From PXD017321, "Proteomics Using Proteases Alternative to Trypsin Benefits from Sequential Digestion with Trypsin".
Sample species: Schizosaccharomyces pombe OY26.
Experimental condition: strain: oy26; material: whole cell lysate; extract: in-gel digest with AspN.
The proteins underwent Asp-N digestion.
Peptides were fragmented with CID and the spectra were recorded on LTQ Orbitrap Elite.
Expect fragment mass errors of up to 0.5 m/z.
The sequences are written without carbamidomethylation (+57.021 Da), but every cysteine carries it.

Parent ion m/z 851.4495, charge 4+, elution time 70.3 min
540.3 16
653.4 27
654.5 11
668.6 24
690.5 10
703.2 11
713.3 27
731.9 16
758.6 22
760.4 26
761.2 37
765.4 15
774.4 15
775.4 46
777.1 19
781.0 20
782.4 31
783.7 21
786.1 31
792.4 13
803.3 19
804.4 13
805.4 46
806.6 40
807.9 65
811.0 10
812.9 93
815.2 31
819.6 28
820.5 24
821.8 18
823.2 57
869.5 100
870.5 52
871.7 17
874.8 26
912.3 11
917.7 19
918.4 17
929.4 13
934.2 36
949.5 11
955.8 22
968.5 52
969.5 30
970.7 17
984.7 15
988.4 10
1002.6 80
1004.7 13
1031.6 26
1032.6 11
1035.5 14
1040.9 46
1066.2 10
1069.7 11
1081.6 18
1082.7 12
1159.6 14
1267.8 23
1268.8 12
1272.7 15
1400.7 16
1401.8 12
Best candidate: DYAERAVPEQIKHKVNEKGELVSEIVRHE [near certain, 99%]
Mods: none; Monoisotopic mass: 3401.7692 Da; Matched intensity: 33%; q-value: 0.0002; Source protein: Adenylyl cyclase-associated protein (cap1, P36621); Protein positions: 523-551; Protein's organism: Schizosaccharomyces pombe; Observed mass: 3401.769 Da
Fragment ions: 869.5 -> y7, 968.5 -> y8, 870.5 -> y7 M+1, 805.4 -> b7, 782.4 -> y6, 969.5 -> y8 M+1, 653.4 -> y5, 1031.6 -> b9, 1267.8 -> y11 or b22²⁺, 1081.6 -> y9, 1400.7 -> b12, 540.3 -> y4, 765.4 -> y6-NH3, 1272.7 -> b11, 1159.6 -> b10, 1004.7 -> b17²⁺, 1401.8 -> b12 M+1, 1082.7 -> y9 M+1, 1032.6 -> b9 M+1, 654.5 -> y5 M+1, 1066.2 -> y18²⁺